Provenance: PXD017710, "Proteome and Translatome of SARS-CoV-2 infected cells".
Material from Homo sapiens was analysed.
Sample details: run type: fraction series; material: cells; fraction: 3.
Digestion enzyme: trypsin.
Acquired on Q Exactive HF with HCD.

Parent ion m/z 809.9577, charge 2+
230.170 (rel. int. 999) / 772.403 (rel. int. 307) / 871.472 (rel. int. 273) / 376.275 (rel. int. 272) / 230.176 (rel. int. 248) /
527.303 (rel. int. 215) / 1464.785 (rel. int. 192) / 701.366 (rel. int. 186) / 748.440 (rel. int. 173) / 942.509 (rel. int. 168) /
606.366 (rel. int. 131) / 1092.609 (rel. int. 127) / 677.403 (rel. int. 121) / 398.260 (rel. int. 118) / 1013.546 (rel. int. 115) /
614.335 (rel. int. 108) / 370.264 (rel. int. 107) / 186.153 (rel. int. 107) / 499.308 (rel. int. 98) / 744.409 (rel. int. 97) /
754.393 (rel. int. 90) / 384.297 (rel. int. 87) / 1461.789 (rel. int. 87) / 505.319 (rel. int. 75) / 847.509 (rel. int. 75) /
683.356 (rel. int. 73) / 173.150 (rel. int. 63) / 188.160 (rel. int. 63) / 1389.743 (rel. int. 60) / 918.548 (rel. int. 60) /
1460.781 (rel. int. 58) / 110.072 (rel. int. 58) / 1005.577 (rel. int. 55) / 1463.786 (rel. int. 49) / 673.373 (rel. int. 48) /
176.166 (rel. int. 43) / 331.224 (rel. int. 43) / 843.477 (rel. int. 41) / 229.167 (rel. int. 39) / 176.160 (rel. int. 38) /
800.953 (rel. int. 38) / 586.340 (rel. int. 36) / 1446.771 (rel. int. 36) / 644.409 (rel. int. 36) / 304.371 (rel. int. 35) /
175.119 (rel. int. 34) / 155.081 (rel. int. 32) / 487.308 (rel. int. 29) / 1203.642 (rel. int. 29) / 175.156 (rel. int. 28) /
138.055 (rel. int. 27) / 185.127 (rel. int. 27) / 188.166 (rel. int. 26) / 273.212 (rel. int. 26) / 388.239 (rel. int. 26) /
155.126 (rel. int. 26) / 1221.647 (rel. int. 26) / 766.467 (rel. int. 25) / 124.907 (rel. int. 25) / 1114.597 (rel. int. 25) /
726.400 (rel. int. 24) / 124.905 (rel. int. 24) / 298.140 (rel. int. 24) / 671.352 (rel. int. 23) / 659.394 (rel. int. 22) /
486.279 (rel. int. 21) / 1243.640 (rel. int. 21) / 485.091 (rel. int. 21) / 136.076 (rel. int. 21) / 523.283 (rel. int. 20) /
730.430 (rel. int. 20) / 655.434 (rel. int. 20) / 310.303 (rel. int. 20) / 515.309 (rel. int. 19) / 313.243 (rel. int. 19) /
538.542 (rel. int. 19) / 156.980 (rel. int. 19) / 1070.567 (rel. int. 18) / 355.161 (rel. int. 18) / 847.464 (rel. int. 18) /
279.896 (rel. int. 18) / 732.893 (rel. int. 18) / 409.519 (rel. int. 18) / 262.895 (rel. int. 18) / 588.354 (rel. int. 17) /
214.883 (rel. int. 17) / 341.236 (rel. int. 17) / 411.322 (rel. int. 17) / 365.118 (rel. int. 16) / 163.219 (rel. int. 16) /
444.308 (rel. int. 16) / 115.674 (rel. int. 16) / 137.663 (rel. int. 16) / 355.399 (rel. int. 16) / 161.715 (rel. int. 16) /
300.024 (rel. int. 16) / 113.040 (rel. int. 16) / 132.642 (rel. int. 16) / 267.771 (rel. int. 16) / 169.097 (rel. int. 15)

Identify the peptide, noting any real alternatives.
(+229.16)-PAESSAVAATEK(+229.16)
Posterior probability: 0.99
Not ruled out: -

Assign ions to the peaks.
230.17 → cleaved tag
370.26 → a2
376.28 → y1
398.26 → b2
487.31 → y2-H2O
499.31 → a3
505.32 → y2
527.30 → b3
586.34 → a4
588.35 → y3-H2O
606.37 → y3
614.34 → b4
659.39 → y4-H2O
673.37 → a5
677.40 → y4
683.36 → b5-H2O
701.37 → b5
730.43 → y5-H2O
744.41 → a6
748.44 → y5
754.39 → b6-H2O
772.40 → b6
800.95 → precursor-H2O++
843.48 → a7
847.51 → y6
871.47 → b7
918.55 → y7
942.51 → b8
1005.58 → y8
1013.55 → b9
1092.61 → y9
1114.60 → b10
1203.64 → y10-H2O
1221.65 → y10
1243.64 → b11

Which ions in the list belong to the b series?
b2, b3, b4, b5, b6, b7, b8, b9, b10 and b11.

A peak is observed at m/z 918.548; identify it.
m/z 918.548 is due to y7, that is, the last 7 residues (AVAATEK), charge 1+.

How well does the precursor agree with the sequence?
Theoretical m/z = 809.9562, thus error = +1.8 ppm.

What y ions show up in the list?
y1, y2, y3, y4, y5, y6, y7, y8, y9 and y10.